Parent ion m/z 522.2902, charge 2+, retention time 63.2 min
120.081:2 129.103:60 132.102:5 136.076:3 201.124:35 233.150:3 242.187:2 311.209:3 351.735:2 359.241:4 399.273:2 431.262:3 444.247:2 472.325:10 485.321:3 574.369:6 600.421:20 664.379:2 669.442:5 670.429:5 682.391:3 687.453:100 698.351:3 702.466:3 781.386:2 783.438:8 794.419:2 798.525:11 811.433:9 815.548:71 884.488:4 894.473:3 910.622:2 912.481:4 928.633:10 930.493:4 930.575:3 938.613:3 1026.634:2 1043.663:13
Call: IPREVSETL
ID confidence: probable
Other possibilities: -
Calculated monoisotopic mass: 1042.5659 Da | Explained intensity: 10% | Bond coverage: 4 of 8 | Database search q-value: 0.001 | Source protein: SH2 domain-containing protein 3C (SH2D3C, Q8N5H7)
Peak identities: b7 = 811.433; a7 = 783.438; y1 = 132.102; b8 = 912.481; a8 = 884.488; y8 = 930.493; b6 = 682.391; y2 = 233.150; b8-H2O = 894.473; b6-H2O = 664.379

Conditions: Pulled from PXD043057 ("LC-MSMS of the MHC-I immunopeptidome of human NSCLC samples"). Sample from Homo sapiens. Recorded for this sample: material: lung tumor tissue; clinical group: non-small cell lung carcinoma; extract: MHC class I immunoprecipitation (W6/32), eluted peptides. Take into account that no protease digestion was applied to these peptides. MS/MS acquired on orbitrap.